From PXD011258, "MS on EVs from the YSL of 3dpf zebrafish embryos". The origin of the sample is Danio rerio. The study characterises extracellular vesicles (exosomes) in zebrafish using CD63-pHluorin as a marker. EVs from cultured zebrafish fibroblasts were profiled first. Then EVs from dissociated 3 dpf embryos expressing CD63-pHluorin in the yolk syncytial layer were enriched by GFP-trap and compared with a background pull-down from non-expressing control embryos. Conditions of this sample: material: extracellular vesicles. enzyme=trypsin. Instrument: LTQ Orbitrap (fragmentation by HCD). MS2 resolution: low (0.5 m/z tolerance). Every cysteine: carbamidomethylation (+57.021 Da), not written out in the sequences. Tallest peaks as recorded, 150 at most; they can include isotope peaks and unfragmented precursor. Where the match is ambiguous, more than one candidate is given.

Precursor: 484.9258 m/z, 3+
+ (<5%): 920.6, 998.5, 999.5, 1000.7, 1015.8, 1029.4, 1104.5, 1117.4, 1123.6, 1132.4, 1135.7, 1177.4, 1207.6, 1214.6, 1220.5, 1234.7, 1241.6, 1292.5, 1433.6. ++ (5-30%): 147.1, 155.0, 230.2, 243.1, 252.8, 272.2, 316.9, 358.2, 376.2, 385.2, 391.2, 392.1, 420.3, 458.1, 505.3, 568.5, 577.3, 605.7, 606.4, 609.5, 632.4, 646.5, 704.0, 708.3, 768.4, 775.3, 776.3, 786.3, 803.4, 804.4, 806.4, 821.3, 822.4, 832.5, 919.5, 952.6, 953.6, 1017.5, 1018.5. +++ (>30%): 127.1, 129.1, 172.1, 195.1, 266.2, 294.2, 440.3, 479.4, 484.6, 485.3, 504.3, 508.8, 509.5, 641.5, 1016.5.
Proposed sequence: GNAGHPSSLKPIM[Oxidation]K
How sure: confident, 98%
Precursor error: +0.1 ppm
Intensity explained: 56%
Bonds covered: 11 of 13
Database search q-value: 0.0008
Order not fixed by the main ion series: G1-N2, P11-I12
Annotation: 129.1 y1-H2O | 147.1 y1 | 155.0 b2-NH3 | 172.1 b2 | 243.1 b3 | 252.8 y4++ | 272.2 a4 | 294.2 y2 | 316.9 y5++ | 385.2 y10+++ | 420.3 b5-NH3 | 504.3 y4 | 505.3 y4 M+1 | 508.8 y9++ | 568.5 y10-H2O++ | 577.3 y10++ | 605.7 y11++ | 632.4 y5 | 641.5 y12++ | 708.3 b8 | 803.4 b9-H2O | 804.4 b9-NH3 | 821.3 b9 | 822.4 b9 M+1 | 832.5 y7 | 919.5 y8 | 920.6 y8 M+1 | 999.5 y9-NH3 | 1016.5 y9 | 1017.5 y9 M+1